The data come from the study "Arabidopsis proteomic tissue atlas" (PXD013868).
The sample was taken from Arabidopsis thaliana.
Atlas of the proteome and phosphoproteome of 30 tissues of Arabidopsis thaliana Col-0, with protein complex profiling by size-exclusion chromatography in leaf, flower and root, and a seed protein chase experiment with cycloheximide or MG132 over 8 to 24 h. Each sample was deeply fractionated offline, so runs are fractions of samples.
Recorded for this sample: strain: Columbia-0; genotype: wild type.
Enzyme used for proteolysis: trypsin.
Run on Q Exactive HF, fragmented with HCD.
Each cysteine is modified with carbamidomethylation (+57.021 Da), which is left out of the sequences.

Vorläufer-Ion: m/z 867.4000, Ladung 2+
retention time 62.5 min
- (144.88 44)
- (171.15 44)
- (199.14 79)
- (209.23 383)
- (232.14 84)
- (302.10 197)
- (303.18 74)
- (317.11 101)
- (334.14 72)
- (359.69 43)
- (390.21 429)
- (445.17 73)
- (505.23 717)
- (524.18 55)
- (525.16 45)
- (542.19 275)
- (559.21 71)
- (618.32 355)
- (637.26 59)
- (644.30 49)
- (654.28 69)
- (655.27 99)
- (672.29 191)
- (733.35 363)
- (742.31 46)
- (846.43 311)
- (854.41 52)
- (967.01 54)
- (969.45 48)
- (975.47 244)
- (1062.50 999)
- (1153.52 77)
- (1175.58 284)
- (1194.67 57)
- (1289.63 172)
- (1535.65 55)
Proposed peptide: SGGDQNLSELDIN[Deamidated]SAGR
Estimated confidence: 0.99
Elemental formula: C68H112N22O31; Bonds covered: 12 of 16; Order not shown by the fragments: S1-D4, G16-R17
Identified fragments: 232.14 is y2; 303.18 is y3; 317.11 is b4; 390.21 is y4; 445.17 is b5; 505.23 is y5; 542.19 is b6-NH3; 559.21 is b6; 618.32 is y6; 644.30 is a7; 654.28 is b7-H2O; 655.27 is b7-NH3; 672.29 is b7; 733.35 is y7; 846.43 is y8; 975.47 is y9; 1062.50 is y10; 1175.58 is y11; 1289.63 is y12